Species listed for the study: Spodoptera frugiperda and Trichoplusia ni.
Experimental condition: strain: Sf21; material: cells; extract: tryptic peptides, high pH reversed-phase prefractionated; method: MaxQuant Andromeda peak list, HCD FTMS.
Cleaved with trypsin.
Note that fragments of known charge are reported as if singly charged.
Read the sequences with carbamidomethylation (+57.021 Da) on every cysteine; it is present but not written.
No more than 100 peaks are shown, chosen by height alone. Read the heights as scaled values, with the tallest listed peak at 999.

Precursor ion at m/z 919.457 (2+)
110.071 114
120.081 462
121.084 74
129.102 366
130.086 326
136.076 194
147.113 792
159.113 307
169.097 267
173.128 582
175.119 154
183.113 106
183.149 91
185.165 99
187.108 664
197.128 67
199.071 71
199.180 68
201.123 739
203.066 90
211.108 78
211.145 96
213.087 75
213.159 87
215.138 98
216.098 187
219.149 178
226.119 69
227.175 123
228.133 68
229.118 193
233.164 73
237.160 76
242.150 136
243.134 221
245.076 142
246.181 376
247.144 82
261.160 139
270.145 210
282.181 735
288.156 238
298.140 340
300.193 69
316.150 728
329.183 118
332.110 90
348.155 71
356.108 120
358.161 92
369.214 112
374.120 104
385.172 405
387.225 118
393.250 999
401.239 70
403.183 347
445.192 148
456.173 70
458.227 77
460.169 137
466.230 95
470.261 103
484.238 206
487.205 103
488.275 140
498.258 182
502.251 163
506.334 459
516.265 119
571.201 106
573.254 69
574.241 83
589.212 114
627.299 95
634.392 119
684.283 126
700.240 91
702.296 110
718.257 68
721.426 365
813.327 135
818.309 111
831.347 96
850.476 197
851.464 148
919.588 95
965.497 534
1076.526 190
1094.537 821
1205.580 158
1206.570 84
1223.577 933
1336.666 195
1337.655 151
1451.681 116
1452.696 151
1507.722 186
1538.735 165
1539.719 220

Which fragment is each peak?
y1 +K 147.11; y2 +V 246.18; y3 +F 393.25; y4 +I 506.33; y5 +Q 634.39; y6 +S 721.43; y7 +E 850.48; y8 +D 965.50; y9 +E 1094.54; y10 +E 1223.58; y11 +L 1336.67; y12 +D 1451.68; y13 +S 1538.74; b2 +VS 187.11; b3 +L 300.19; b4 +S 387.23; b5 +D 502.25; y1-H2O 129.10; y1-NH3 130.09; y9-H2O 1076.53; y10-H2O 1205.58; b2-H2O 169.10; b3-H2O 282.18; b4-H2O 369.21; b5-H2O 484.24; a2 159.11; internal SL-CO 173.13; internal SL-H2O 183.11; internal SL 201.12; internal SD 203.07; internal LE-CO 215.14; internal SQ 216.10; internal FV-CO 219.15; internal DL 229.12; internal IF-CO 233.16; internal QI 242.15; internal LE 243.13; internal ED 245.08; internal FV 247.14; internal IF 261.16; internal SLS-H2O 270.15; internal SLS 288.16; internal LSD-H2O 298.14; internal LSD 316.15; internal SQI 329.18; internal DES 332.11; internal EED-H2O 356.11; internal DLE 358.16; internal EED 374.12; internal SLSD 403.18; internal SDLE 445.19; internal ESQI 458.23; internal DESQ 460.17; internal DLEE 487.21; immonium F 120.08; immonium F 13C 121.08; y12 13C 1452.70

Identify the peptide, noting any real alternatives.
#1 VSLSDLEEDESQIFVK	99%

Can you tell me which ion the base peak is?
What appears at m/z 393.250 is y3, namely the last 3 residues (FVK), charge 1+.

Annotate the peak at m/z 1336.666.
The identity of the m/z 1336.666 peak is y11: the last 11 residues (LEEDESQIFVK), charge 1+.